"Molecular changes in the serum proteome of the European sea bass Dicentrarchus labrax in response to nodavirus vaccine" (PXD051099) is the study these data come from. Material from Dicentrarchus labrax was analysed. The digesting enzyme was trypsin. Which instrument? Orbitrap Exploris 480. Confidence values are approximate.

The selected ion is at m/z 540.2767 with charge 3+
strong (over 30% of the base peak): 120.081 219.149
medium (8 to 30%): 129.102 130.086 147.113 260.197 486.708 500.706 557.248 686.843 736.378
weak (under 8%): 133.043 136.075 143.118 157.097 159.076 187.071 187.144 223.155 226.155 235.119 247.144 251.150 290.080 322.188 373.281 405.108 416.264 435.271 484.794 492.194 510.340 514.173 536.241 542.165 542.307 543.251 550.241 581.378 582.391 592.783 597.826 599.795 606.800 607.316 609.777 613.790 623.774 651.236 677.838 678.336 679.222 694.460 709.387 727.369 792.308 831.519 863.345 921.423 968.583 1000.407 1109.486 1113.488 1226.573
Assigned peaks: y1 +K 147.113, y2 +I 260.197, y3 +L 373.281, y3 2+ 187.144, y4 +H 510.340, y5 +A 581.378, y6 +I 694.460, y7 +H 831.519, y7 2+ 416.264, y8 +H 968.583, y8 2+ 484.794, y9 2+ +D 542.307, y11 2+ +C[Carbamidomethyl]E 686.843, y12 2+ +V 736.378, b2 +FV 247.144, b9 1109.486, b10 2+ +H 623.774, y1-H2O 129.102, y1-NH3 130.086, y10-H2O 2+ 597.826, y11-H2O 2+ 677.838, y11-NH3 2+ 678.336, y12-H2O 2+ 727.369, a2 219.149, internal HI-CO 223.155, internal HI 251.150, internal C[Carbamidomethyl]E 290.080, internal HIA 322.188, internal C[Carbamidomethyl]ED 405.108, internal IAHL 435.271, internal C[Carbamidomethyl]EDH 542.165, immonium F 120.081, immonium C(cam) 133.043
Best match: FVC[Carbamidomethyl]EDHHIAHLIK
Assignment confidence: 0.99
Elemental formula: C73H111N21O19S
Calculated mass: 1617.8086 Da
Bonds covered: 11 of 12
Cleavage: one end was not made by the enzyme
Order not shown by the fragments: C3-E4